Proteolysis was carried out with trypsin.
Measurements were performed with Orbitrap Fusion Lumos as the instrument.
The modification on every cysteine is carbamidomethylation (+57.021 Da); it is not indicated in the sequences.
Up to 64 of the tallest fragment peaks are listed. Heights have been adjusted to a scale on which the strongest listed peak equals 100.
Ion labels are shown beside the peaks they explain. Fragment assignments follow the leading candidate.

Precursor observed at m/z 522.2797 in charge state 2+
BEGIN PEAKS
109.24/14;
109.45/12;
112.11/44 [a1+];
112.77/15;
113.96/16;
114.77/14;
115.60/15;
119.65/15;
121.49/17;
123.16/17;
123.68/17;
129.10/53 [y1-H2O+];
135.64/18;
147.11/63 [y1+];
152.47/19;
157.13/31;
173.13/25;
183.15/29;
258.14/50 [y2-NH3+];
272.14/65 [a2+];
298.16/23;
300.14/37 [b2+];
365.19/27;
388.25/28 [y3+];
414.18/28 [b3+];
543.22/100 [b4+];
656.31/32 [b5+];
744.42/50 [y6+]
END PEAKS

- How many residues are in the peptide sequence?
  The peptide has 8 residues.

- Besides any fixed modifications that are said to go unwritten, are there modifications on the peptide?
  Yes, it is modified: an acetaldehyde adduct on the N-terminus.

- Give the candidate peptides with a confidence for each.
  [+26.0157]-ICNEILQK (0.90)

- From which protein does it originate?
  Transcriptional regulator, AraC family (Fjoh_1732, A5FJ56), residues 220 to 227.

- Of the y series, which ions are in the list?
  y1, y3 and y6.